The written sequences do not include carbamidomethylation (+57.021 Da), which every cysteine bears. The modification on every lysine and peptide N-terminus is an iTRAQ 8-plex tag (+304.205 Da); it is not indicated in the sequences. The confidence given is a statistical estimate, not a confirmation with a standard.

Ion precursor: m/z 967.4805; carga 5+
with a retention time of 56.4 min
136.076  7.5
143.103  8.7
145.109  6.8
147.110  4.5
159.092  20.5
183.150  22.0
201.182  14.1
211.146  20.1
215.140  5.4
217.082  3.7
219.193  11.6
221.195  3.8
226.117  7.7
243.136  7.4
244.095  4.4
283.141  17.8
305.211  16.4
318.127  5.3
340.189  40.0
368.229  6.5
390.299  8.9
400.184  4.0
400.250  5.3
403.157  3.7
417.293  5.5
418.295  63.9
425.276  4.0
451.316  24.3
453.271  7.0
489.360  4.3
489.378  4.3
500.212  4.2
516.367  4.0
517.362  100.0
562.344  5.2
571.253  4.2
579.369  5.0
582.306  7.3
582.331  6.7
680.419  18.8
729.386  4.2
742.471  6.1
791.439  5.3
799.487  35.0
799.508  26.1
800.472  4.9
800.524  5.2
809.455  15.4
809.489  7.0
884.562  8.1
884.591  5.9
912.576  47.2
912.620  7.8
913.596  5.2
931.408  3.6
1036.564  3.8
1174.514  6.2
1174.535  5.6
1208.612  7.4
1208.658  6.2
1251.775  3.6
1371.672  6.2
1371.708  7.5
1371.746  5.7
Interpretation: IVPQGIPLEIEFSDENPLECASSSEWMVYGDNIETQK (fairly high, 90%)
Calculated mass: 4832.3662 Da
Mass error: -0.0 ppm
Share of listed intensity explained: 60%
Backbone bonds with an ion: 12 of 36
Source protein: Uncharacterized protein (Ahy_A05g023778, A0A445D4D6)
Taxon: Arachis hypogaea
Precursor neutral mass: 4832.366 Da
Residues whose order the peaks leave open: P3-Q4, P7-E9, I10-V28, G30-I33
Assigned peaks:
136.076	Y immonium
159.092	W immonium
217.082	internal SE
226.117	internal PQ
283.141	internal PQG
305.211	intact tag
318.127	internal WM
390.299	a(1)
400.184	internal GDNI
403.157	internal SEW
418.295	b(1)
451.316	y(1)
453.271	y(5)-17(2+)
489.378	a(2)
500.212	internal PLEC
517.362	b(2)
562.344	y(2)-17
571.253	internal PLECA
579.369	y(2)
582.306	internal PLEIE
680.419	y(3)
742.471	b(4)
791.439	y(4)-18
799.508	b(5)
809.455	y(4)
912.576	b(6)
1208.658	y(8)
1251.775	b(9)
1371.708	y(9)

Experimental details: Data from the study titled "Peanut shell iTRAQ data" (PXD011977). The biological material was derived from Arachis hypogaea. Recorded for this sample: run type: fraction series; material: shell; extract: high-pH reversed-phase peptide fraction; itraq channels: mixed treatment conditions. Cleavage enzyme: trypsin. Run on TripleTOF 5600.